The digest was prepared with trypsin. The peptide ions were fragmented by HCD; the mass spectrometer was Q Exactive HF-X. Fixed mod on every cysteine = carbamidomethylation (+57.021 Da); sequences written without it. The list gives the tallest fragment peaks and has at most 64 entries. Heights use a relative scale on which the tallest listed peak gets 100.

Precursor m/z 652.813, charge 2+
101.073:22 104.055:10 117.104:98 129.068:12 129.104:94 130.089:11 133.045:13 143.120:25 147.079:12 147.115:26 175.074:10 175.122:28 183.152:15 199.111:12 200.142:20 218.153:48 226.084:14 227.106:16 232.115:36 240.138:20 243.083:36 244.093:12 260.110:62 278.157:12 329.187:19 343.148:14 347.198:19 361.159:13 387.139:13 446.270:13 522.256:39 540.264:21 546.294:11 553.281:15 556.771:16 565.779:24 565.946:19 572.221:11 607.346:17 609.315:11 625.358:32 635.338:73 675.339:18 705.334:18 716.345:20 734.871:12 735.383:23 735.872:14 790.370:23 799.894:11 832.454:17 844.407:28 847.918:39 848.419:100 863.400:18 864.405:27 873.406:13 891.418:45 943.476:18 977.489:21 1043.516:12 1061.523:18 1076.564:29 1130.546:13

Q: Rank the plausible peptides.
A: SSS[Dehydrated]GLTDEEIER
Probability correct: 0.90

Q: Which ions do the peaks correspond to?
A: 175.122 = y1, 546.294 = y4, 675.339 = y5, 790.370 = y6, 891.418 = y7, 1061.523 = y9, 1130.546 = y10, 565.779 = y10^2, 175.074 = b2, 244.093 = b3, 873.406 = y7-18, 1043.516 = y9-18, 522.256 = y9-18^2, 556.771 = y10-18^2, 226.084 = b3-18, 147.079 = a2

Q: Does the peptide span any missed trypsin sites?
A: The peptide contains none.